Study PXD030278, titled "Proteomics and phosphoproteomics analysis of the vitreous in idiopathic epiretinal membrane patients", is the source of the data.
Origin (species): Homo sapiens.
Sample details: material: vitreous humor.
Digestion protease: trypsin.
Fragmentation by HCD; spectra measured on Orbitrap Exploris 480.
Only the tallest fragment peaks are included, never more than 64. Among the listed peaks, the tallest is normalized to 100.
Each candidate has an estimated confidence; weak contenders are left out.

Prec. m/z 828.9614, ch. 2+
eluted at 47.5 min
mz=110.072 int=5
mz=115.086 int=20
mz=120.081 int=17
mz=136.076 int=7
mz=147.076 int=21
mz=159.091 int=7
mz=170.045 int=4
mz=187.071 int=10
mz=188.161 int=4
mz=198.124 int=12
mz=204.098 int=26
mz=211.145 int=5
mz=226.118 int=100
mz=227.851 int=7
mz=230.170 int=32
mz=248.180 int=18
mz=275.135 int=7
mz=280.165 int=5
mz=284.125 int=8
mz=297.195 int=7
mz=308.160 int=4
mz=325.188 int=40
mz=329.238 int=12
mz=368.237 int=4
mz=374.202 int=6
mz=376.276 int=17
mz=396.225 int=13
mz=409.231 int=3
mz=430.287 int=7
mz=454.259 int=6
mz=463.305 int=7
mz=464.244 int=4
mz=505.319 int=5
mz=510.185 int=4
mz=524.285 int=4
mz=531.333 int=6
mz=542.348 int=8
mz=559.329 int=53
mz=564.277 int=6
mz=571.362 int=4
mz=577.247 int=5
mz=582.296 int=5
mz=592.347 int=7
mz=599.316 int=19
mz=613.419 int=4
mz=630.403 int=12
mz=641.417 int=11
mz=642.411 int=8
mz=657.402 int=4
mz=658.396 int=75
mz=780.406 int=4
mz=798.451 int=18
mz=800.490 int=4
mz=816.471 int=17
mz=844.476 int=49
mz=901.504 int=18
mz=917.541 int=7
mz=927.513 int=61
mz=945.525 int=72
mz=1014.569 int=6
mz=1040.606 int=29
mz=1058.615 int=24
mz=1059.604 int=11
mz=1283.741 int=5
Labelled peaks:
147.076,y1 +Q
204.098,y2 +G
275.135,y3 +A
374.202,y4 +V
599.316,y6 +PQ
329.238,b1 +(tmt)-V
430.287,b2 +T
559.329,b3 +E
658.396,b4 +V
844.476,b5 +W
945.525,b6 +T
1058.615,b7 +L
187.071,y2-NH3
927.513,b6-H2O
1040.606,b7-H2O
531.333,a3
630.403,a4
198.124,int(PQ-CO)
211.145,int(LP)
226.118,int(PQ)
325.188,int(PQV)
396.225,int(PQVA)
159.091,immonium W
230.170,tag ion
Assignment: (tmt)-VTEVWTLPQVAGQ, probability 0.99
Modified residues: a TMT 6/10/11-plex tag on the N-terminus; Calculated mass: 1655.9086 Da; Mass error: -0.2 ppm; Backbone bonds with an ion: 11 of 12; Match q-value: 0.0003; From protein: Retinol-binding protein 3 (RBP3, P10745); Residues: 820-832; Protein's organism: Homo sapiens; Precursor neutral mass: 1655.908 Da; Termini: one end was not made by the enzyme